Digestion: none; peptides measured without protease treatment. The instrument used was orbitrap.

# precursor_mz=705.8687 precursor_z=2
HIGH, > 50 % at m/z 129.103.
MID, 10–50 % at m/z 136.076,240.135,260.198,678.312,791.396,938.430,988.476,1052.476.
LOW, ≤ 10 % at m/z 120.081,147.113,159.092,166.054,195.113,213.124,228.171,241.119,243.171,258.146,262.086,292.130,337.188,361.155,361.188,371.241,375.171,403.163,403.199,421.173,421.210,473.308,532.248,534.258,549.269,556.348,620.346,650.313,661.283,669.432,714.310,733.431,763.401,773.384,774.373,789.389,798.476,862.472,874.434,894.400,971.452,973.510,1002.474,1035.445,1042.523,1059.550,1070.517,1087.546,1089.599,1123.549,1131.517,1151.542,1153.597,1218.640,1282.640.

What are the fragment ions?
Y immonium = 136.076 | internal-VK = 228.171 | b2-H2O = 240.135 | b2-NH3 = 241.119 | y2-NH3 = 243.171 | b2 = 258.146 | y2 = 260.198 | internal-M[Oxidation]N = 262.086 | internal-YQ = 292.130 | internal-M[Oxidation]NV = 361.155 | internal-LM[Oxidation]N = 375.171 | internal-EYQ-H2O = 403.163 | b3-H2O = 403.199 | internal-EYQ = 421.173 | b3 = 421.210 | y4 = 473.308 | internal-YQEL = 534.258 | b4 = 549.269 | y5-CH4SO = 556.348 | y5 = 620.346 | a5 = 650.313 | b5-NH3 = 661.283 | y6-CH4SO = 669.432 | b5 = 678.312 | y6 = 733.431 | a6 = 763.401 | b6-H2O = 773.384 | b6-NH3 = 774.373 | b6 = 791.396 | y7-CH4SO = 798.476 | y7 = 862.472 | b7-CH4SO = 874.434 | b7 = 938.430 | y8-NH3 = 973.510 | b8-CH4SO = 988.476 | b8-NH3 = 1035.445 | b8 = 1052.476 | b9-CH4SO = 1087.546 | y9-CH4SO = 1089.599 | a9 = 1123.549 | b9 = 1151.542 | y9 = 1153.597 | y10-CH4SO = 1218.640 | y10 = 1282.640

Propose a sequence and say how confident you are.
  KEYQELM[Oxidation]NVKL, confident

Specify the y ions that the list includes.
y2, y4, y5, y6, y7, y9 and y10.

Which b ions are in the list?
b2, b3, b4, b5, b6, b7, b8 and b9.

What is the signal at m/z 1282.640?
The annotation at m/z 1282.640 is y10, which stands for the last 10 residues (EYQELMNVKL), charge 1+.